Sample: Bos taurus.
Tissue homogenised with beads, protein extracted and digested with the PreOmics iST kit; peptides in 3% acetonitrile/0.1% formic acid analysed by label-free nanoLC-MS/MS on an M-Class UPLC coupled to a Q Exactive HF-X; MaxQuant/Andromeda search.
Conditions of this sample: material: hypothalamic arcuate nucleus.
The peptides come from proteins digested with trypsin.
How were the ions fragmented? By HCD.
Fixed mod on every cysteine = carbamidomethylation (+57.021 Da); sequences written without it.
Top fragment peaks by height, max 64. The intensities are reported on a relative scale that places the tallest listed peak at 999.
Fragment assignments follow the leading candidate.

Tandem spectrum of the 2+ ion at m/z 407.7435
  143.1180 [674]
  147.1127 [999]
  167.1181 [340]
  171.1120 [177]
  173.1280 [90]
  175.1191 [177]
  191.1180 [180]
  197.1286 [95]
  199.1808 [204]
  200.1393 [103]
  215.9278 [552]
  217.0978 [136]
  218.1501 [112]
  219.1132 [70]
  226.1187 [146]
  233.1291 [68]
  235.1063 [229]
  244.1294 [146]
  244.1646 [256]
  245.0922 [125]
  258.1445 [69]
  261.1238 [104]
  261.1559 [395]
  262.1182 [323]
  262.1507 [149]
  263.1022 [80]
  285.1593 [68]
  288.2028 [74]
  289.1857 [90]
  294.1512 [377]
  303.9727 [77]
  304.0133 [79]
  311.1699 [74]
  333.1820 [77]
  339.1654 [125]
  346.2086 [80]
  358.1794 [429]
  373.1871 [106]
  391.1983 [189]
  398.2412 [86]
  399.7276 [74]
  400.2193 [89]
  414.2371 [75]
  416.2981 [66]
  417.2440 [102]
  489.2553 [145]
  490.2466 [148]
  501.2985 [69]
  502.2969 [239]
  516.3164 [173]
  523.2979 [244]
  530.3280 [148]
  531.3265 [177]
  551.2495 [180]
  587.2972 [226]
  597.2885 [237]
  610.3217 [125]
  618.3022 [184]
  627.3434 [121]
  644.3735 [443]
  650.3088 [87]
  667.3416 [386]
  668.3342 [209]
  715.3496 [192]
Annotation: {"a2": 143.1180, "y1": 147.1127, "b2": 171.1120, "y2-18": 200.1393, "y2": 218.1501, "b3": 285.1593, "y3": 289.1857, "b4": 398.2412, "y4-17": 400.2193, "y4": 417.2440, "y5": 530.3280, "y6-17": 627.3434, "y6": 644.3735}
Best match: GLNIQAAK 0.99
Modifications: none
Precursor error: +2.0 ppm
Share of listed intensity explained: 27%
Backbone bonds with an ion: 6 of 7
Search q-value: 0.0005
From protein: Actin-related protein 10 (ACTR10, Q3ZBD2)
Position in protein: 223-230
Protein's organism: Bos taurus
Measured neutral mass: 813.472 Da
Residues whose order the peaks leave open: G1-L2